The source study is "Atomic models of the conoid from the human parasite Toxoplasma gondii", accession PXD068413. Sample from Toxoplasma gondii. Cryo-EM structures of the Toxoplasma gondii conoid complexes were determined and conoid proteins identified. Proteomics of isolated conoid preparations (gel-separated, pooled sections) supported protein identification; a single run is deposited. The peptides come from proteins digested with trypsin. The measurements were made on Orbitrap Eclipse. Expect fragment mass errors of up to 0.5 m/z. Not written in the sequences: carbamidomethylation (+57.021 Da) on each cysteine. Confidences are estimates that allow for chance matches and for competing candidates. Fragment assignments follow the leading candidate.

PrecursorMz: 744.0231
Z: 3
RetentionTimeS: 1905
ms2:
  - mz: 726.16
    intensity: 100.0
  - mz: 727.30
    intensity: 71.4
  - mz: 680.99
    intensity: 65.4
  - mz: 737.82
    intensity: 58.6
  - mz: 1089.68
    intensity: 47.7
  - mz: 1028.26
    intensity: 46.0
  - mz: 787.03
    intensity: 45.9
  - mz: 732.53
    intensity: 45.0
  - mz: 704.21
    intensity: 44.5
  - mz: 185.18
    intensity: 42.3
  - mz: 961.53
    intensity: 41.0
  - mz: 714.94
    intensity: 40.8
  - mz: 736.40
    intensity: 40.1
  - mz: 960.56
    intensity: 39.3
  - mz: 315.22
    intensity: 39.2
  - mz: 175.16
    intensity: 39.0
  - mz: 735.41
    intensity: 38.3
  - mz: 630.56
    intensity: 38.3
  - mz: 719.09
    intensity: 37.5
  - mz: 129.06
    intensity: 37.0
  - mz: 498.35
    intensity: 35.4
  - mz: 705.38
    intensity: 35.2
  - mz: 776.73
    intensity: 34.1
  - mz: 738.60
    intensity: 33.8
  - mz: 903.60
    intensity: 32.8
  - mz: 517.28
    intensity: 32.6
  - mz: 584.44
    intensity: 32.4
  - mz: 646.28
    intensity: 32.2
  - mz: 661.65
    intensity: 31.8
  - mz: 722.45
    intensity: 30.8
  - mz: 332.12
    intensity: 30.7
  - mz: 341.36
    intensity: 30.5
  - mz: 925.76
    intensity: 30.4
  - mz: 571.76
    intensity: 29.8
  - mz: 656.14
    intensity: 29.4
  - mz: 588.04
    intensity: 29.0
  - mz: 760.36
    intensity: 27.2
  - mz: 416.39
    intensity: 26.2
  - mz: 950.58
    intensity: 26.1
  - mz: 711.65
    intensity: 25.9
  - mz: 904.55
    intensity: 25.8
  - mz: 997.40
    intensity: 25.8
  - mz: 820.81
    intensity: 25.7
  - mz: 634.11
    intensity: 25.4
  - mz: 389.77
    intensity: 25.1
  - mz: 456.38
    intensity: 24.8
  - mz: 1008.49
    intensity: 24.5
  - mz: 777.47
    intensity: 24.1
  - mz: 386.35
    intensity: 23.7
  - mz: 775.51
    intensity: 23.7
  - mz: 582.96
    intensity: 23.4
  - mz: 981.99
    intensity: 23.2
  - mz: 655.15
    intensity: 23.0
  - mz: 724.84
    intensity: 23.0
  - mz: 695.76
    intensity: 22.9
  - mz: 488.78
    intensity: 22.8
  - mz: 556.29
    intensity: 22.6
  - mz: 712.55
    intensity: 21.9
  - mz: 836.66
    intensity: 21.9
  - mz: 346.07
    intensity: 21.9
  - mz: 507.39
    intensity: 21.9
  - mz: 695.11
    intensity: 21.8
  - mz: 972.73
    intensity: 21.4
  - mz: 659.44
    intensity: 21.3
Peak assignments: 315.22 -> y_3 +PAK, 416.39 -> y_4 +T, 517.28 -> y_5 +T, 646.28 -> y_6 +E, 903.60 -> y_9 +GAE, 960.56 -> y_10 +G, 1089.68 -> y_11 +E, 584.44 -> b_6, 341.36 -> b_7²⁺ +P, 389.77 -> b_8²⁺ +P, 571.76 -> b_11²⁺ +FSE, 760.36 -> b_8-H2O, 775.51 -> y_7 or y_15²⁺
Putative peptide: KPAEASPPFSEEGGAEETTPAK (0.99)